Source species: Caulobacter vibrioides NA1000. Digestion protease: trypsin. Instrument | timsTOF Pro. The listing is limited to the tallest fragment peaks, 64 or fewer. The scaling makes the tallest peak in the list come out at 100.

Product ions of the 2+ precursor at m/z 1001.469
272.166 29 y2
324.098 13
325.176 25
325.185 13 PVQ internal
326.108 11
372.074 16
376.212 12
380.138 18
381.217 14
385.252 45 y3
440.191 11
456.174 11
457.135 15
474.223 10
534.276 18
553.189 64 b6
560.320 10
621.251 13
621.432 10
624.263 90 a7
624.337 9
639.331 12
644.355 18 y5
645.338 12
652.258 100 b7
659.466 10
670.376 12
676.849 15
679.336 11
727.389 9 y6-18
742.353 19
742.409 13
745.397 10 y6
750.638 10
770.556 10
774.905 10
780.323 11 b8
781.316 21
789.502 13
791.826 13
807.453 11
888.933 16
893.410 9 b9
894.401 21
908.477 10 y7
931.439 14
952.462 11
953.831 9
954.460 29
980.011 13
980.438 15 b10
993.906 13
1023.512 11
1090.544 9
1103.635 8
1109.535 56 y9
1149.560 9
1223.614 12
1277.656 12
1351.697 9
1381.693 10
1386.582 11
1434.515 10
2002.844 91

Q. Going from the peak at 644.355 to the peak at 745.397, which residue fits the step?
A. gap=101.042; residue=threonine (T); residue mass=101.048

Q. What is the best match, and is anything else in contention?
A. [Gln->pyro-Glu]-QDGGDPVQLSNYTC[Carbamidomethyl]VIPR
Confidence in the match: 99%

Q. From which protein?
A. Lipoprotein (CCNA_02021, A0A0H3CAX4), residues 59 to 76.

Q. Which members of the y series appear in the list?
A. y2, y3, y5, y6, y7 and y9.

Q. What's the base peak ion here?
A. The peak at m/z 652.258 is b7: the first 7 residues (QDGGDPV), charge 1+.

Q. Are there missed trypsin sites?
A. No site was missed.